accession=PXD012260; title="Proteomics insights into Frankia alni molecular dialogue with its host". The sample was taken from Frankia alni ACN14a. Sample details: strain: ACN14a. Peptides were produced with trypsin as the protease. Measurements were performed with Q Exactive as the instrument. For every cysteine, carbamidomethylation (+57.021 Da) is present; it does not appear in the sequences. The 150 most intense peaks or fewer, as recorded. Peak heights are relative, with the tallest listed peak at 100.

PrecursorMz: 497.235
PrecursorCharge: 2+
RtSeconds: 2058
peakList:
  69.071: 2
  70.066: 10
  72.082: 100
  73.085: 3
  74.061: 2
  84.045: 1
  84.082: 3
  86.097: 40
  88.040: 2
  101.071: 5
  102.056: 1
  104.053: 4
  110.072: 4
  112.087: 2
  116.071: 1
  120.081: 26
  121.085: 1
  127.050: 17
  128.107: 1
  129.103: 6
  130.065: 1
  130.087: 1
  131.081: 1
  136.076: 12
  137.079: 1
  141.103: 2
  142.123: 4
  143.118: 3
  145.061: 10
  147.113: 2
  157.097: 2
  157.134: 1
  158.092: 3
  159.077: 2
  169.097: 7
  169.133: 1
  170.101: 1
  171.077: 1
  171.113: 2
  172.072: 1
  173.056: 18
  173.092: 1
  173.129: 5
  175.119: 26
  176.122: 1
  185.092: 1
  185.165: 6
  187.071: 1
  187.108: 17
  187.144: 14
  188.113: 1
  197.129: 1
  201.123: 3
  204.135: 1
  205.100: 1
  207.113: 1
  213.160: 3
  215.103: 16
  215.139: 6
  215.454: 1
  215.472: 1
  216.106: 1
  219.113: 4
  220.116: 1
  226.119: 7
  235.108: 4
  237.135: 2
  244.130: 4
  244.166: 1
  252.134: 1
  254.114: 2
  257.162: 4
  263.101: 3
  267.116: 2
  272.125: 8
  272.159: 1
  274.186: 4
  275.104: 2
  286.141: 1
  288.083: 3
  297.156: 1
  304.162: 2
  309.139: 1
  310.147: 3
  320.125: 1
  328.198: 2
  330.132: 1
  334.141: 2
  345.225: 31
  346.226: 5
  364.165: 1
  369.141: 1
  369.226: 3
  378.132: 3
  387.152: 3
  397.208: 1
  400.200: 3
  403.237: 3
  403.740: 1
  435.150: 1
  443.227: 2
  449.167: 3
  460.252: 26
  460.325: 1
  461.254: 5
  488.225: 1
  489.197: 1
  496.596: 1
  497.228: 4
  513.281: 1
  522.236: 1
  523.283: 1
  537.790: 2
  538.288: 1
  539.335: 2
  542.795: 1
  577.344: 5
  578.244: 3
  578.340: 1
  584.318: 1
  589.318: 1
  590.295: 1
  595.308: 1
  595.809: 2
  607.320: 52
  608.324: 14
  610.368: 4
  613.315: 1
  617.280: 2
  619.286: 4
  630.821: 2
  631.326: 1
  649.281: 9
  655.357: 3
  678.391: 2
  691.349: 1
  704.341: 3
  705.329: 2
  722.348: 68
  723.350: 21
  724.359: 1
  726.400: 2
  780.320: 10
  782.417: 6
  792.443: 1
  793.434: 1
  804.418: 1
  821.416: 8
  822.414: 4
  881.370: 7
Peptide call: GDVDFDAVR - 0.99
Chemical formula: C42H64N12O16
Bonds covered: 7 of 8
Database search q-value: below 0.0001
Protein match: Bifunctional protein FolD 2 (folD2, Q0RI14)
Protein's organism: Frankia alni
Measured neutral mass: 992.455 Da
Residues whose order the peaks leave open: G1-D2
Annotation: y1 175.119; y2 274.186; y3 345.225; y4 460.252; y5 607.320; y5²⁺ 304.162; y6 722.348; y7 821.416; b2 173.056; b3 272.125; b4 387.152; y1-NH3 158.092; y2-NH3 257.162; y3-NH3 328.198; y4-NH3 443.227; y5-NH3 590.295; y6-H2O 704.341; b3-H2O 254.114; b4-H2O 369.141; a2 145.061; a3 244.130; prec-H2O²⁺ 488.225; internal AV-CO 143.118; internal DA-CO 159.077; internal AV 171.113; internal DA 187.071; internal DV-CO 187.108; internal DV 215.103; internal DF-CO 235.108; internal DF 263.101; internal DAV 286.141; internal DVD 330.132; internal FDA 334.141; internal DFD 378.132; internal DFDA 449.167; imm V 72.082; imm D 88.040; imm R-NH3 112.087; imm F 120.081; imm V M+1 73.085; imm F M+1 121.085; y1 M+1 176.122; internal DV-CO M+1 188.113; y3 M+1 346.226; y4 M+1 461.254; y5 M+1 608.324; y6 M+1 723.350; y6 M+2 724.359; y7 M+1 822.414
Probable co-eluting peptide: VHYIAAAFPSACGK, charge 3, m/z 497.92; its peaks: y1 147.113; y2 204.135; b2 237.135; y3 364.165; b3 400.200; b4 513.281; y5 522.236; b5 584.318; y6 619.286; b6 655.357